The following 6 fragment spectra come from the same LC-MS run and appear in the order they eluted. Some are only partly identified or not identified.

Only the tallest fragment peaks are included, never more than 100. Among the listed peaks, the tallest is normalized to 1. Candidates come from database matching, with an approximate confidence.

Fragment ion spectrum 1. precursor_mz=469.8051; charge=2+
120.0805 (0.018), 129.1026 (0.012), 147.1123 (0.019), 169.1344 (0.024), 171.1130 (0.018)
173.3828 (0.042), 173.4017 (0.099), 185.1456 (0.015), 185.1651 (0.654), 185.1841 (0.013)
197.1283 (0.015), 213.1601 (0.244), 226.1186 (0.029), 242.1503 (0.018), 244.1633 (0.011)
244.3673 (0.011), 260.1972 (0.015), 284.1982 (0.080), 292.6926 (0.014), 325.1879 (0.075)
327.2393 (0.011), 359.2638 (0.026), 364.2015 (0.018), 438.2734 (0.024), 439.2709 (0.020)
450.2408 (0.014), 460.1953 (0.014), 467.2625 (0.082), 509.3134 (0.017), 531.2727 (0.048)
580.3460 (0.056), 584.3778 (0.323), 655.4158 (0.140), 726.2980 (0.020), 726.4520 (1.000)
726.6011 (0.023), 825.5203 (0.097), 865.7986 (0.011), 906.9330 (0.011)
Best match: unidentified

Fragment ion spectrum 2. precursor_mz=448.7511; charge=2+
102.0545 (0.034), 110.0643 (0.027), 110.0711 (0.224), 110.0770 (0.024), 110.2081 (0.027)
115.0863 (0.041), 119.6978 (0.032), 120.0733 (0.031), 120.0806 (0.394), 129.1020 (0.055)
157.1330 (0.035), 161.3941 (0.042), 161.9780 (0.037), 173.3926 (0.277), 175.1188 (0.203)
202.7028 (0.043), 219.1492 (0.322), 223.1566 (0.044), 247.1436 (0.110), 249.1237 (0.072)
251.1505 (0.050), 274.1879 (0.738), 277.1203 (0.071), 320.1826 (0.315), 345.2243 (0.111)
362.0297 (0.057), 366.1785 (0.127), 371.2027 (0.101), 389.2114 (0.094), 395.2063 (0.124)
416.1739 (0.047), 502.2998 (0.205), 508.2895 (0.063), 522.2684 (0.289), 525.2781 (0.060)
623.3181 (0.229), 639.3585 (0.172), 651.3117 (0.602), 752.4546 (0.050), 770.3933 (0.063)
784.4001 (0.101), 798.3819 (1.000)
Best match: no confident match

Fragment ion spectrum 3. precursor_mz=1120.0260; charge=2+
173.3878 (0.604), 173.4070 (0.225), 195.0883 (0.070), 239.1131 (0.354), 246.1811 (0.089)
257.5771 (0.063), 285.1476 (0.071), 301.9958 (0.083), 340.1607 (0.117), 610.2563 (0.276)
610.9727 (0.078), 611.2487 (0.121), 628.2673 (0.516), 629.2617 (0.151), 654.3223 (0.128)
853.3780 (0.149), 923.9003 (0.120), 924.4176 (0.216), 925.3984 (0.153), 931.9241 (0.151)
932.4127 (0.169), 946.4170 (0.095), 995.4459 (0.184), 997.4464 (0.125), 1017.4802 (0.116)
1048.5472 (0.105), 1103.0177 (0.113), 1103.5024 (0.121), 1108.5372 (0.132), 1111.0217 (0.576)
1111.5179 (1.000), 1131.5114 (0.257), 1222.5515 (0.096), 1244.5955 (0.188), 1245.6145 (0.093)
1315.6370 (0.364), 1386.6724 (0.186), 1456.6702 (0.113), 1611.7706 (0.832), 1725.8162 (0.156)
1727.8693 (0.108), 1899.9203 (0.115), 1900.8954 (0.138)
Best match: unassigned

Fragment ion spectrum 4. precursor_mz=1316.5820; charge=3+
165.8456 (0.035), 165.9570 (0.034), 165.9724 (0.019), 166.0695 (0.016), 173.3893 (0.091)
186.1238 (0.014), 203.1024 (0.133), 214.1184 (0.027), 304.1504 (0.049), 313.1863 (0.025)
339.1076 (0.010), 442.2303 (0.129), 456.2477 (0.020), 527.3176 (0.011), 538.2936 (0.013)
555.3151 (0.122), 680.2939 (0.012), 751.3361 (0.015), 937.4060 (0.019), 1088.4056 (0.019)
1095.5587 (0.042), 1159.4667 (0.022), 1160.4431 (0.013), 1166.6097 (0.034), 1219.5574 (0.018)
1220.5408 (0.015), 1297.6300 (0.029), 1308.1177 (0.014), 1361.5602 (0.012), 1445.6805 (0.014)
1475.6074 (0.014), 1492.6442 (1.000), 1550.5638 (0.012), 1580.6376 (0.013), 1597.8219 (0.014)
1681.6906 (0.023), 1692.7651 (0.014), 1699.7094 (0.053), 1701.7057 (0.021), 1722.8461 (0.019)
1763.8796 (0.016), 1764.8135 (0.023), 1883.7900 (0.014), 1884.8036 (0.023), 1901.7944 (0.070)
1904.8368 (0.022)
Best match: no peptide assigned

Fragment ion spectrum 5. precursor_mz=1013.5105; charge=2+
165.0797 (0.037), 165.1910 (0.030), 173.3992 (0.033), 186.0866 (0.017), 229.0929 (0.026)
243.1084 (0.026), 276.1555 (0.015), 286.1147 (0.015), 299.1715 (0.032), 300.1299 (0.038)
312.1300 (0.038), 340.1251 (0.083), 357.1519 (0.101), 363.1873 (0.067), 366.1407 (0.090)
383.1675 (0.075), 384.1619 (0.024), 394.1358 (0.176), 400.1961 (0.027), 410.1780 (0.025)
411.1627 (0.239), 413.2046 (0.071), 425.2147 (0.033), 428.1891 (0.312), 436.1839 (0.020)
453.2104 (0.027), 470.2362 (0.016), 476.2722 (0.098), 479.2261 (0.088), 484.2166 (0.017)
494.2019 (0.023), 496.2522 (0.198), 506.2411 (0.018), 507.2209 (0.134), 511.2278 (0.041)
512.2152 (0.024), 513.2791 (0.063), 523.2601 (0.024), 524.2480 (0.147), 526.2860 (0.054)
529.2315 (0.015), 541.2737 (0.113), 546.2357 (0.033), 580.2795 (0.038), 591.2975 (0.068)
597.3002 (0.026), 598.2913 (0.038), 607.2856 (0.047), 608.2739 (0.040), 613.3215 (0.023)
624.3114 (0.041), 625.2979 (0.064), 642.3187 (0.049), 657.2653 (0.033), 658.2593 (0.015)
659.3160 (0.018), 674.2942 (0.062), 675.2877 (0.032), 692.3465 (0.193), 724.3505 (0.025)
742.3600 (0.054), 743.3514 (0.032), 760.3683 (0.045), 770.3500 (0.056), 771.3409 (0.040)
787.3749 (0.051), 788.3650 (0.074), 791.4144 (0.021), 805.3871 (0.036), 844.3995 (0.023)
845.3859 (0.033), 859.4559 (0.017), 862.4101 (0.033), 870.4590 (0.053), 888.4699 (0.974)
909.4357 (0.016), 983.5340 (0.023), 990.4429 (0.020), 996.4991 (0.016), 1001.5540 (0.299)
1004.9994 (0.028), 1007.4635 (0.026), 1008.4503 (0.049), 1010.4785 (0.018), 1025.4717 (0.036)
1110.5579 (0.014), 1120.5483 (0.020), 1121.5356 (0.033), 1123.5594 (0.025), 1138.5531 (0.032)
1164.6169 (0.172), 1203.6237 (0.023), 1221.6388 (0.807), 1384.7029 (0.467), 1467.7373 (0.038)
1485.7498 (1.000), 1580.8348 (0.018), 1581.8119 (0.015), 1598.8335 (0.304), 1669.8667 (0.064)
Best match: none found
A peptide near this m/z would explain some peaks: AGNNAITYGYLPVTDLSQK (2+, m/z 1013.02): b3 243.1084, b4 357.1519, b5 428.1891, b6 541.2737, b7 642.3187, b8 805.3871, b9 862.4101, b10 1025.4717, b11 1138.5531

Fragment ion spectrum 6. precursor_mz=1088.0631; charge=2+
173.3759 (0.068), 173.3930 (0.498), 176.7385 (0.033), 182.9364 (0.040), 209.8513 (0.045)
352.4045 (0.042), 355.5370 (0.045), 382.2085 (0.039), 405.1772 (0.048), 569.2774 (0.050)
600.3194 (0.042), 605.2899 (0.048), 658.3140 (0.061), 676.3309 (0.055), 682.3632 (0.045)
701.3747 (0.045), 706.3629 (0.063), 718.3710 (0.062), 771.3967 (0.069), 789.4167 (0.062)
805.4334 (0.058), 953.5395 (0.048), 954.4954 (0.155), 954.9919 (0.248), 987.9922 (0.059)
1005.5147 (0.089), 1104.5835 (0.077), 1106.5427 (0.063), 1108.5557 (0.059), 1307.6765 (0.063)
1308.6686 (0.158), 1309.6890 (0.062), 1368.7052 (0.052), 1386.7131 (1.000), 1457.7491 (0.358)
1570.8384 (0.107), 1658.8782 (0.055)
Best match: unknown

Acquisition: The sample was obtained from Ferrimicrobium acidiphilum DSM 19497. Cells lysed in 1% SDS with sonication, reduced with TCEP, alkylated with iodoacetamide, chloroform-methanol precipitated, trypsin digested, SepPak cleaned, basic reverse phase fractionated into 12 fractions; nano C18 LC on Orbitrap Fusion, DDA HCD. Sample conditions: run type: fraction series; strain: DSM 19497; material: cells; fraction: basic reverse phase fraction 10. The digest was prepared with trypsin. Instrument: Orbitrap Fusion (fragmentation by HCD).